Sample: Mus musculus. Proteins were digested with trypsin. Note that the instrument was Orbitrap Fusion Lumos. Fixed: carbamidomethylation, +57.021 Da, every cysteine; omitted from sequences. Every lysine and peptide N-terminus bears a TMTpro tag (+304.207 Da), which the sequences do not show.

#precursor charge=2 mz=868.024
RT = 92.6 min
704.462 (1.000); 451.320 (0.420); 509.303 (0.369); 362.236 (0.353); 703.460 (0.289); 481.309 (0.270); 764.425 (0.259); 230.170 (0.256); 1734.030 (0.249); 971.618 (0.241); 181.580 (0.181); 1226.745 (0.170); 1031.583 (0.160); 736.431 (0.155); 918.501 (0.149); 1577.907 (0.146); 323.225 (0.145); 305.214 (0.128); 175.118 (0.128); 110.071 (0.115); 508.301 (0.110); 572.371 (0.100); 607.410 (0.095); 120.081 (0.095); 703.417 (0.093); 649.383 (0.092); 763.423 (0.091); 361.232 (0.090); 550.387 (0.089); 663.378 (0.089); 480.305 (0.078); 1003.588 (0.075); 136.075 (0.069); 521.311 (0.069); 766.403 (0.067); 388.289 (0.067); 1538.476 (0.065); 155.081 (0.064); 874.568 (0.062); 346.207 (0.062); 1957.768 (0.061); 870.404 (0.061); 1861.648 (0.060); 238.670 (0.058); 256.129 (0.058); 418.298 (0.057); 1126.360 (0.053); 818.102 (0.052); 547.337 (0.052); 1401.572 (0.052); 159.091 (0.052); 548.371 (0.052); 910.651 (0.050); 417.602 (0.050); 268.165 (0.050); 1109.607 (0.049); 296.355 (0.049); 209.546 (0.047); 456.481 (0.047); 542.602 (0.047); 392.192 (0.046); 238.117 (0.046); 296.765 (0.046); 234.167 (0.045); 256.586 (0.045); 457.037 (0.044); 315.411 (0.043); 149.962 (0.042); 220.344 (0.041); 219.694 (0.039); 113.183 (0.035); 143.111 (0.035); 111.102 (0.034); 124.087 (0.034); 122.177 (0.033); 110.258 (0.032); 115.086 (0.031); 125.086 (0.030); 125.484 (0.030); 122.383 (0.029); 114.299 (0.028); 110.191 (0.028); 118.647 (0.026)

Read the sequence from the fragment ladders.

The precursor ion at m/z 868.024 carries charge 2+, so its neutral mass is 1734.033 Da.

The y series goes from the C-terminus, and its starting value is water plus a proton (19.018):
y1 451.320: +432.302 = K(+304.21)
y2 550.387: +99.067 = V
y3 607.410: +57.023 = G
y4 704.462: +97.052 = P
y6 874.568: +170.106 = perhaps A + V, or G + L/I (order unknown)
y7 971.618: +97.050 = P
y ion 1226.745: +255.127 = an unread stretch
Delta (MH+ - last y): 508.30 = perhaps F + G, after taking off the terminal +304.21 (order unknown)

b series, read from the N-terminus, beginning at a proton (1.007):
b1 362.236: +361.229 = G with the terminal +304.21
b2 509.303: +147.067 = F
b4 663.378: +154.075 = perhaps G + P (order unknown)
b5 764.425: +101.047 = T
b7 918.501: +154.076 = perhaps G + P (order unknown)
b8 1031.583: +113.082 = L/I

b 918.501 plus y 874.568 differs from the neutral mass plus two protons by 57.02 = G

Sequence with mass gaps: GF[gap 154.075]TPGLPGVK. I and L are not distinguished.

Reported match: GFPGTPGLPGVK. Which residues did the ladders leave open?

154.075 Da is PG, whose residues add up to 154.074.
Its calculated mass is 1734.033 Da, and the precursor gives 1734.033.

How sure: confident, 99%
Assignments: [(451.320, "y1"), (550.387, "y2"), (607.410, "y3"), (704.462, "y4"), (874.568, "y6"), (971.618, "y7"), (1226.745, "y10"), (362.236, "b1"), (509.303, "b2"), (663.378, "b4"), (764.425, "b5"), (918.501, "b7"), (1031.583, "b8"), (481.309, "a2"), (736.431, "a5"), (1003.588, "a8"), (155.081, "int PG"), (238.117, "int PGT-H2O"), (256.129, "int PGT"), (268.165, "int PGL"), (521.311, "int PGLPGV"), (120.081, "immonium F"), (305.214, "intact tag")]